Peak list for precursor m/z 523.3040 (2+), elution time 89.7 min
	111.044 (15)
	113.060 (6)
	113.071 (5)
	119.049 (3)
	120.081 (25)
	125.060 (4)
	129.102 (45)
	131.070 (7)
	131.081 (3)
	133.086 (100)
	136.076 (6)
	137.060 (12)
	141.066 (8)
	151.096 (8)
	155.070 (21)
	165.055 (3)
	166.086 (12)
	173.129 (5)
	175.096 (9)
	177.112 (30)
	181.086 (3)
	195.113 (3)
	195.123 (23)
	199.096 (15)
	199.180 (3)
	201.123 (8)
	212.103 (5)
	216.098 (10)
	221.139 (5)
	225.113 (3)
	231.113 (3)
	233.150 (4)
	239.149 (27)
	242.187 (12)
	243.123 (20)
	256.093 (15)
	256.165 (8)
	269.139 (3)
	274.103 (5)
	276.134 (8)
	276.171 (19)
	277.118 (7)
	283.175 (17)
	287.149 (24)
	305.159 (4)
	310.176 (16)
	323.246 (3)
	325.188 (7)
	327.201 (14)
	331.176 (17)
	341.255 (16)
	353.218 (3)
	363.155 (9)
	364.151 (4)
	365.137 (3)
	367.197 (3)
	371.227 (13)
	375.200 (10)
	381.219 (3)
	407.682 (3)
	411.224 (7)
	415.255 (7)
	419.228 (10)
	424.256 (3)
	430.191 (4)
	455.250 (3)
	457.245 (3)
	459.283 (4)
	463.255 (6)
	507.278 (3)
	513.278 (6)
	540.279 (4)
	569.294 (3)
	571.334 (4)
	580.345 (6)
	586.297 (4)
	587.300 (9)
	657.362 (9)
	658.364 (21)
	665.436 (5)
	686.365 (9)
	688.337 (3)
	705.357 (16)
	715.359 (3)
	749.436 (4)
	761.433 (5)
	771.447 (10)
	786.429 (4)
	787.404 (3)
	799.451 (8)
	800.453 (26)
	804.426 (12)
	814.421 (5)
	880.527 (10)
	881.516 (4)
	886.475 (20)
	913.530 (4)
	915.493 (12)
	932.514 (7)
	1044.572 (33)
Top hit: IKVPNLSQF, probability 90%
Elemental formula: C49H80N12O13
Calculated mass: 1044.5968 Da
Explained intensity: 15%
Bond coverage: 5 of 8
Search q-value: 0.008
Species: Homo sapiens
Precursor neutral mass: 1044.593 Da
Residues whose order the peaks leave open: P4-L6, S7-Q8
Fragment assignments:
- 166.086: y(1)
- 705.357: y(6)
- 804.426: y(7)
- 932.514: y(8)
- 242.187: b(2)
- 341.255: b(3)
- 665.436: b(6)
- 880.527: b(8)
- 276.134: y(2)-18
- 277.118: y(2)-17
- 364.151: y(3)-17
- 688.337: y(6)-17
- 787.404: y(7)-17
- 915.493: y(8)-17
- 323.246: b(3)-18
- 120.081: F immonium
Probably mixed in: GTDLSIFKY [z=2] - b(3) 274.103, y(2) 310.176, y(3) 457.245, b(6) 587.300, y(5) 657.362

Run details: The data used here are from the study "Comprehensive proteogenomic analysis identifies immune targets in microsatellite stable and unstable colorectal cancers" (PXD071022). Material from Homo sapiens was analysed. The sample: material: primary tumor tissue (colon); clinical group: colorectal adenocarcinoma; extract: HLA class I peptides (W6/32 immunoprecipitation). A protease was not used on the sample before the peptides were measured. Instrument | Orbitrap Ascend.